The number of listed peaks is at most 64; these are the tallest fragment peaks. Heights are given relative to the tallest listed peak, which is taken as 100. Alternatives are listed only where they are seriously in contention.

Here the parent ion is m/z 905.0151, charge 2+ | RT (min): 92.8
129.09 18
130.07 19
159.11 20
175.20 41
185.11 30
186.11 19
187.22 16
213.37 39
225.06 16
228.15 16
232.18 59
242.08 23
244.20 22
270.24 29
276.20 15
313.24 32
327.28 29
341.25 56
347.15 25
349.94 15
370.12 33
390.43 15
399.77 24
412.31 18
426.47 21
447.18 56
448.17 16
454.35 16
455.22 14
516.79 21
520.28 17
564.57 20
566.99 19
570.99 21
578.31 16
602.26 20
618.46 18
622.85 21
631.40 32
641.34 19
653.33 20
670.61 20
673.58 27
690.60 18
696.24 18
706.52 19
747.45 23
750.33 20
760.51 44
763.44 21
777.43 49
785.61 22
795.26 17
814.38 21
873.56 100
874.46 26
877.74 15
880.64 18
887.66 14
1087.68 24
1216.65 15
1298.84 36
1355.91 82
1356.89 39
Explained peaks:
m/z 175.20: y(1)
m/z 185.11: a(2)
m/z 213.37: b(2)
m/z 232.18: y(2)
m/z 270.24: b(3)
m/z 341.25: b(4)
m/z 347.15: y(3)
m/z 426.47: a(5)
m/z 454.35: b(5)
m/z 602.26: y(6)
m/z 673.58: y(7)
m/z 760.51: y(8)
m/z 873.56: y(9)
m/z 874.46: y(9) iso1
m/z 1087.68: y(11)
m/z 1298.84: y(13)
m/z 1355.91: y(14)
m/z 1356.89: y(14) iso1
Suggested sequence: VLGAIGPNTILSAGVVDGR
Confidence in the match: confident, 99%
PTMs: none
Chemical formula: C79H137N23O25
Precursor mass error: +0.0 ppm
Intensity explained: 42%
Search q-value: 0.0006
Observed mass: 1808.016 Da

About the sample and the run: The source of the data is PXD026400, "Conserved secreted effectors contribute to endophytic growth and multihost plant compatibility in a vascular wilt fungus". The sample under study is from Fusarium oxysporum f. sp. lycopersici 4287. Sample conditions: strain: 4287; extract: secreted proteins, 3 kDa cutoff concentrate, in-gel trypsin digest. The peptides come from proteins digested with trypsin. For these measurements the instrument was LTQ Orbitrap Elite. Low-resolution MS/MS; allow 0.5 m/z on fragment masses.